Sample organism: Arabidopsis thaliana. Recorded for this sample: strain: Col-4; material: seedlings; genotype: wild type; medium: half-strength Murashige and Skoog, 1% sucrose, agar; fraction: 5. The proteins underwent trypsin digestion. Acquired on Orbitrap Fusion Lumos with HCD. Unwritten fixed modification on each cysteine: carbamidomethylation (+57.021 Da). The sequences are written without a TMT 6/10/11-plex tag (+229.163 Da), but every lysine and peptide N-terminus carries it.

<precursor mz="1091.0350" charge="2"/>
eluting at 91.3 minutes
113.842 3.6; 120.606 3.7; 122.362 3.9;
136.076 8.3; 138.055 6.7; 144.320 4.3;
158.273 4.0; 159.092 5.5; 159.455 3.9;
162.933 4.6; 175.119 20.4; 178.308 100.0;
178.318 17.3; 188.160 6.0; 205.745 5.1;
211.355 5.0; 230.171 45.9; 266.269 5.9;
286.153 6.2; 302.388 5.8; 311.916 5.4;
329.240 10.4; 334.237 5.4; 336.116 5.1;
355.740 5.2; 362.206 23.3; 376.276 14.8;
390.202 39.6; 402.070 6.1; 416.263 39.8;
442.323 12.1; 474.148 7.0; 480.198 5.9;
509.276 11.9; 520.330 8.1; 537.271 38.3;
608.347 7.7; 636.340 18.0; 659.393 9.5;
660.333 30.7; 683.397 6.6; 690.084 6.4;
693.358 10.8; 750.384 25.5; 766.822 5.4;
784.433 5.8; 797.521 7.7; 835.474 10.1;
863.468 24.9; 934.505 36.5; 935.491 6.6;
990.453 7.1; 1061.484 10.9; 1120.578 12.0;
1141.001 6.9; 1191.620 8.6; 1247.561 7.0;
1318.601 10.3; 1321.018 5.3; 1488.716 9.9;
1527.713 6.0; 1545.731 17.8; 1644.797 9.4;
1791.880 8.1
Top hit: CFVGGLAWATNDEDLQR
Match confidence: confident
Alternatives: nothing close
Modified residues: only the fixed ones
Mass error: +1.4 ppm
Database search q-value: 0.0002
Residues whose order the peaks leave open: T10-D12, E13-D14, L15-Q16
Peak assignments:
159.092  imm W
175.119  y1
230.171  cleaved tag
286.153  y2-NH3
362.206  a1
390.202  b1
416.263  y3
474.148  int NDED
509.276  a2
537.271  b2
608.347  a3
636.340  b3
660.333  y5
693.358  b4
750.384  b5
835.474  a6
863.468  b6
934.505  b7
990.453  y8
1061.484  y9
1120.578  b8
1191.620  b9
1247.561  y10
1318.601  y11
1488.716  y13
1527.713  y14-H2O
1545.731  y14
1644.797  y15
1791.880  y16